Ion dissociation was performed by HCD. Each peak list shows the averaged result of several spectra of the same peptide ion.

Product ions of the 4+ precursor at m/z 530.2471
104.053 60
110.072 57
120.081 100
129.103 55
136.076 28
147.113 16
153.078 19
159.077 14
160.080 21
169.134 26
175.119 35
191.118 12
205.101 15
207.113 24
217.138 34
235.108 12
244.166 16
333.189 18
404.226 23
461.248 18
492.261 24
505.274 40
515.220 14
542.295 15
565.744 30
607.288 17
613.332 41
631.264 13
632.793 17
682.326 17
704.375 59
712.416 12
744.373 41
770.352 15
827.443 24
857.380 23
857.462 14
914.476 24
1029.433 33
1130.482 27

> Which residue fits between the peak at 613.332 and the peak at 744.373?
It works out to 131.041, which fits methionine (M) (residue mass 131.040).

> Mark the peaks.
147.113 y1 | 492.261 y4 | 607.288 y5 | 770.352 y6 | 857.380 y7 | 1029.433 y9 | 515.220 y9^2 | 1130.482 y10 | 565.744 y10^2 | 631.264 y11^2 | 542.295 b5 | 613.332 b6 | 744.373 b7 | 857.462 b8 | 129.103 y1-H2O | 120.081 b2-H2O^2 | 159.077 internal TG | 104.053 M immonium | 136.076 Y immonium

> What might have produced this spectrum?
KQAVDAMLMTGDSYDC[+57.0215]GKK
Confidence in the match: high

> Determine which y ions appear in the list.
y1, y4, y5, y6, y7, y9, y10 and y11.

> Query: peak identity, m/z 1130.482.
The ion observed at m/z 1130.482 is y10. It represents the last 10 residues (TGDSYDCGKK), charge 1+.